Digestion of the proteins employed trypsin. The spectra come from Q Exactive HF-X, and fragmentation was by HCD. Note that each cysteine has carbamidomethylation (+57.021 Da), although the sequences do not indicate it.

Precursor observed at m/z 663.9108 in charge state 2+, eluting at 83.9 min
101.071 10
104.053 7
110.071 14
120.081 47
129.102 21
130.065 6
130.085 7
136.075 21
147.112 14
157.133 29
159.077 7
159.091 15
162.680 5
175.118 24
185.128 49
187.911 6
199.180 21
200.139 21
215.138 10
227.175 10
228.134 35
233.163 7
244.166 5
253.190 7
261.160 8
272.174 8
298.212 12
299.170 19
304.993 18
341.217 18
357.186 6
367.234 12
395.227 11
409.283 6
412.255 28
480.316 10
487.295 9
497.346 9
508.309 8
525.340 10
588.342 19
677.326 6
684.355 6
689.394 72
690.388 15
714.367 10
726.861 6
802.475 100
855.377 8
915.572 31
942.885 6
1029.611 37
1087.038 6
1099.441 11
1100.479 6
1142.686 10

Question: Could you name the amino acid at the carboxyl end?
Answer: Arginine (R).

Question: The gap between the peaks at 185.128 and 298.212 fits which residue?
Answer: Taking the difference yields 113.084, in agreement with leucine or isoleucine (L/I), residue mass 113.084.

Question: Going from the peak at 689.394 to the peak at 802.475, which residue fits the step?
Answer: The gap comes to 113.081. The residue that fits is leucine or isoleucine (L/I), residue mass 113.084.

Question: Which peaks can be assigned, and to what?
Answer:
101.071,imm(Q)
157.133,a2+
175.118,y1+
185.128,b2+
199.180,IL-CO internal
200.139,IN-CO internal
215.138,LT internal
227.175,IL internal
228.134,IN internal
298.212,b3+
299.170,AIN internal
341.217,INI internal
357.186,y3-NH3+
395.227,b4-NH3+
412.255,b4+
487.295,y4+
497.346,a5+
508.309,b5-NH3+
525.340,b5+
588.342,y5+
689.394,y6+
802.475,y7+
915.572,y8+
1029.611,y9+
1142.686,y10+

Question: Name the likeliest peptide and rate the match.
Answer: LAINILTTIQAR
Match confidence: confident, 99%

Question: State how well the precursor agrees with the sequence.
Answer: The mass error is +3.0 ppm, as the calculated m/z is 663.9088.

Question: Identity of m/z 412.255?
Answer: mz=412.255; ion=b4+; description=the first 4 residues (LAIN), charge 1+

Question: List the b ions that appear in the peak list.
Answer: b2, b3, b4 and b5.